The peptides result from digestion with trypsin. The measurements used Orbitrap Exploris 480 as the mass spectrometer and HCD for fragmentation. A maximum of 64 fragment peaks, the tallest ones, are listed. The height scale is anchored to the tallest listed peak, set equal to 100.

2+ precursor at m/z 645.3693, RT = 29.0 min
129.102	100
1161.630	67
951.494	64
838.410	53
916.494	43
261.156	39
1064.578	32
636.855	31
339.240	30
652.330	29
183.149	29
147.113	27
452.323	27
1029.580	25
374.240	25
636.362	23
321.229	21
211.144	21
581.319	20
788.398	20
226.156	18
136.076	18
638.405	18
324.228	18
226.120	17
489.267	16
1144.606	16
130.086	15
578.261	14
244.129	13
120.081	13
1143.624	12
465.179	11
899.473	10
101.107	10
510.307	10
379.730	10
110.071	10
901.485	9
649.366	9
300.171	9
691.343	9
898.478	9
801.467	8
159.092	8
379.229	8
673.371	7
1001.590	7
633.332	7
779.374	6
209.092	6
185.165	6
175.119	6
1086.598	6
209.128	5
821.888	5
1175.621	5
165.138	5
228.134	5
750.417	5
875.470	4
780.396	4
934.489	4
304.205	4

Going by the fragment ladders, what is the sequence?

A precursor at m/z 645.3693 with charge 2+ means a neutral mass of 1288.724 Da.

y ions read from the C-terminal end; the starting point is water plus a proton (19.018):
y1 147.113: +128.095 = K
y2 261.156: +114.043 = N
y3 374.240: +113.084 = L/I
y4 489.267: +115.027 = D
y5 652.330: +163.063 = Y
y6 838.410: +186.080 = W
y7 951.494: +113.084 = L/I
y8 1064.578: +113.084 = L/I
y9 1161.630: +97.052 = P
How far from the last y ion to MH+? 128.10 = K

b ladder from the N-terminus, baseline proton = 1.007:
b2 226.156: +225.149 = perhaps K + P (order unknown)
b3 339.240: +113.084 = L/I
b4 452.323: +113.083 = L/I
b5 638.405: +186.082 = W
b6 801.467: +163.062 = Y
b7 916.494: +115.027 = D
b8 1029.580: +113.086 = L/I
b9 1143.624: +114.044 = N
Mass difference, last b ion to MH+ minus H2O: 128.10 = K

The match is the peptide KPILWYDINK. Its calculated mass is 1288.718 Da. Telling L from I takes more than these masses.

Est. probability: 99%
Annotation: 101.107 = a1, 129.102 = y1-H2O, 130.086 = y1-NH3, 136.076 = immonium Y, 147.113 = y1, 159.092 = immonium W, 183.149 = int PI-CO, 209.128 = b2-NH3, 211.144 = int PI, 226.156 = b2, 228.134 = int IN, 244.129 = y2-NH3, 261.156 = y2, 300.171 = int LW, 321.229 = b3-H2O, 324.228 = int PIL, 339.240 = b3, 374.240 = y3, 452.323 = b4, 465.179 = int WYD, 489.267 = y4, 510.307 = int PILW, 578.261 = int LWYD, 581.319 = y9++, 636.362 = p-H2O++, 636.855 = p-NH3++, 638.405 = b5, 652.330 = y5, 673.371 = int PILWY, 788.398 = int PILWYD, 801.467 = b6, 838.410 = y6, 898.478 = b7-H2O, 899.473 = b7-NH3, 916.494 = b7, 951.494 = y7, 1029.580 = b8, 1064.578 = y8, 1143.624 = b9, 1144.606 = y9-NH3, 1161.630 = y9